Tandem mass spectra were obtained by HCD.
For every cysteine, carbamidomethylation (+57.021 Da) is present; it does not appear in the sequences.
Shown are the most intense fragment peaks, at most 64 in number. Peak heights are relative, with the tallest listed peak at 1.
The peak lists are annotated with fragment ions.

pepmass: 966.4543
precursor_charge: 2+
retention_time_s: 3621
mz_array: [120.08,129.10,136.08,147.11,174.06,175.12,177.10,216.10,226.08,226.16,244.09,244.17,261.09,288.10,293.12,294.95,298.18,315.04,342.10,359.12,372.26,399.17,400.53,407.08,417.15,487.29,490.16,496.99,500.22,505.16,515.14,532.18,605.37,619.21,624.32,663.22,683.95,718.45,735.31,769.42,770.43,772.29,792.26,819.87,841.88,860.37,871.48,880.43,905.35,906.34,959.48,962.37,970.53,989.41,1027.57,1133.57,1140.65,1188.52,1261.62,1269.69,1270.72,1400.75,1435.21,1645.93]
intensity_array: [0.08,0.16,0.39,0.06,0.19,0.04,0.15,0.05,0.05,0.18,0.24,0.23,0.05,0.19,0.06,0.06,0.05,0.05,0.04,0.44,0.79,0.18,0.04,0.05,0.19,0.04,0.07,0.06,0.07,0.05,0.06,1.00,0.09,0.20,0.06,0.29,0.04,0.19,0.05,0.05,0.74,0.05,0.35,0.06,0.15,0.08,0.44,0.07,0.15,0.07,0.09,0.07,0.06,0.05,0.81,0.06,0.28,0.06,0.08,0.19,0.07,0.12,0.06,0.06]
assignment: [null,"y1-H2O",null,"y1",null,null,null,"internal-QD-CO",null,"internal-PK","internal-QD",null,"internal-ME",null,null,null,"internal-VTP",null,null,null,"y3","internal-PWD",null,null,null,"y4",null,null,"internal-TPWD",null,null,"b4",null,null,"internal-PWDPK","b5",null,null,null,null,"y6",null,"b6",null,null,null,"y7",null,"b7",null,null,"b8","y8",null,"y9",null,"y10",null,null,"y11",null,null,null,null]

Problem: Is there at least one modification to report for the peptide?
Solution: Yes, report carbamylation on the N-terminus.

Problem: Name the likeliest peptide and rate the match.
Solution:
* (+43.01)-MNQDMEIGVTPWDPKK, fairly confident

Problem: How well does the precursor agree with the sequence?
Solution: m/z calculated: 966.4531. Resulting error: +1.2 ppm.

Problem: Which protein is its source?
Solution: G protein-activated inward rectifier potassium channel 4 (KCNJ5, P48544), residues 9 to 24.

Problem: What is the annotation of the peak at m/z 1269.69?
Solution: Ion y11 is the peak at m/z 1269.69: the last 11 residues (EIGVTPWDPKK), charge 1+.